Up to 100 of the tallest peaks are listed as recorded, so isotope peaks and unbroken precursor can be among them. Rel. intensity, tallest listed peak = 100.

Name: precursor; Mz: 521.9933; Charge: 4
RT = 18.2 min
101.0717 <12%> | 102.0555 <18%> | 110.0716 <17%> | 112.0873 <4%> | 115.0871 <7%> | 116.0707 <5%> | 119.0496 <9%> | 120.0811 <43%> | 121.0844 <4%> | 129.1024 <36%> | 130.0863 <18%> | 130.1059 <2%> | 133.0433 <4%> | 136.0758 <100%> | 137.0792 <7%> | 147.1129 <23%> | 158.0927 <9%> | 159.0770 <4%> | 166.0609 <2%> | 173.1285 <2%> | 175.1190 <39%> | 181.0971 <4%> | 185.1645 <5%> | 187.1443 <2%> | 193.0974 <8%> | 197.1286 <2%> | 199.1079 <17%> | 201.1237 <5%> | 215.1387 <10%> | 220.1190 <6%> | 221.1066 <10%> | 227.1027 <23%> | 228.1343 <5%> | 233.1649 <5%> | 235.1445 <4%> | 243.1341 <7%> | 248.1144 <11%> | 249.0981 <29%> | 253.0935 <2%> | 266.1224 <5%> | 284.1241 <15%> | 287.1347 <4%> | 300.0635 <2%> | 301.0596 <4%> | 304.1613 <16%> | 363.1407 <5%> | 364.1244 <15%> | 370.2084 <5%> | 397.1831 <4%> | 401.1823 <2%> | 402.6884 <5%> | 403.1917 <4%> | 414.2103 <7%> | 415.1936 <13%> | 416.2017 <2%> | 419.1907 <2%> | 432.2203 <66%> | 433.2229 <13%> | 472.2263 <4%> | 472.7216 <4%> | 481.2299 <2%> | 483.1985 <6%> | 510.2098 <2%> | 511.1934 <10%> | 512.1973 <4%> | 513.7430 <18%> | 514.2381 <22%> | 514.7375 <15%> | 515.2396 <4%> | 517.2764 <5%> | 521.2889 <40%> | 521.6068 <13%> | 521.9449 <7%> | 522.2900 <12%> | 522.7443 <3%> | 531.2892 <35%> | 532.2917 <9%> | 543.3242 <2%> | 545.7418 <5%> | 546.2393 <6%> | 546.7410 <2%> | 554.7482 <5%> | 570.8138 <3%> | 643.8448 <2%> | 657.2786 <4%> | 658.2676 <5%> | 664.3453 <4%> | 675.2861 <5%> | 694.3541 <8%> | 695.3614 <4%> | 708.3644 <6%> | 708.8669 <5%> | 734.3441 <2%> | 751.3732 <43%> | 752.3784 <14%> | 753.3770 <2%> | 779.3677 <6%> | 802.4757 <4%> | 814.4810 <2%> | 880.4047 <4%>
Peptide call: QHDFFKSAM[Oxidation]PEGYVQER
Chance of being right: 0.99
Elemental formula: C92H133N25O29S; Mass error: +0.9 ppm; Neutral mass: 2083.944 Da; Order taken from the database: Q1-H2, D3-F4, K6-A8, P10-E11
Fragment assignments:
  101.07 a1
  102.06 E immonium
  110.07 H immonium
  112.09 R-NH3 immonium
  120.08 F immonium
  121.08 F immonium isotope
  136.08 Y immonium
  137.08 Y immonium isotope
  158.09 y1-NH3
  159.08 internal SA
  175.12 y1
  199.11 internal PE-CO
  227.10 internal PE
  228.13 internal VQ
  248.11 b2-H2O
  249.10 b2-NH3
  253.09 internal HD
  266.12 b2
  284.12 internal PEG
  287.13 y2-NH3
  304.16 y2
  363.14 b3-H2O
  364.12 b3-NH3
  414.21 y3-H2O
  415.19 y3-NH3
  432.22 y3
  433.22 y3 isotope
  472.23 b8-H2O++
  472.72 b8-NH3++
  481.23 b8++
  510.21 b4-H2O
  511.19 b4-NH3
  512.20 b4-NH3 isotope
  531.29 y4
  532.29 y4 isotope
  545.74 b9-H2O++
  546.24 b9-NH3++
  546.74 b9-NH3++ isotope
  554.75 b9++
  657.28 b5-H2O
  658.27 b5-NH3
  675.29 b5
  694.35 y5
  695.36 y5 isotope
  734.34 y6-NH3
  751.37 y6
  752.38 y6 isotope
  753.38 y6 2nd isotope
  779.37 y13++

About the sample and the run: Sample from Homo sapiens. The sample: strain: HEK293T; material: cell lysate; genotype: transient expression of GFP-TLNRD1; treatment: GFP-TLNRD1 bait; medium: DMEM with 10% fetal bovine serum; extract: GFP-Trap pulldown. Proteolytic enzyme: trypsin. Spectra were recorded on Orbitrap Fusion Lumos using HCD fragmentation.